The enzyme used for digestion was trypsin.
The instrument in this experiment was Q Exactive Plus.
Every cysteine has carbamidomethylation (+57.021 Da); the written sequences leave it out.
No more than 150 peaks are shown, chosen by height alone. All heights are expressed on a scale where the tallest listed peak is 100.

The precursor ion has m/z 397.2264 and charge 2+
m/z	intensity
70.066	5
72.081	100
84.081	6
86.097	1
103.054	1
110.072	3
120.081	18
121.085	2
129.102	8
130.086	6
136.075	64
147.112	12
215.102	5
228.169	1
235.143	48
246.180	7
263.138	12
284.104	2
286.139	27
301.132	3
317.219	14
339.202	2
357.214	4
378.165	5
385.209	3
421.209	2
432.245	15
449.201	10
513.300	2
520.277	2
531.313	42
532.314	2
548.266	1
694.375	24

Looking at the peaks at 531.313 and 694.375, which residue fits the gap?
Spacing 163.062 -> tyrosine (Y), residue mass 163.063.

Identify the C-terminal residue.
Lysine, i.e. K.

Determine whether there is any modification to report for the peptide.
No, none.

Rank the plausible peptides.
VYVDAVK [secure]

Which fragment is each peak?
immonium V	72.081
immonium Y	136.075
a2	235.143
y5	531.313
int VDA	286.139
y6	694.375
y4	432.245
y3	317.219
y1	147.112
b2	263.138
int YVDA	449.201
y1-H2O	129.102
y2	246.180
immonium K-NH3	84.081
y1-NH3	130.086
int YVD	378.165
int VD	215.102
int VDAV	385.209
a5	520.277
y5 isotope	532.314
y5-H2O	513.300
b5	548.266
y2-H2O	228.169

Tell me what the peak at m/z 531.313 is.
That peak, m/z 531.313, is y5: the last 5 residues (VDAVK), charge 1+.

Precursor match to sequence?
Calc. m/z 397.2264, error +0.1 ppm.

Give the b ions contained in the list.
b2 and b5.

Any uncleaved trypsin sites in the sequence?
The peptide contains none.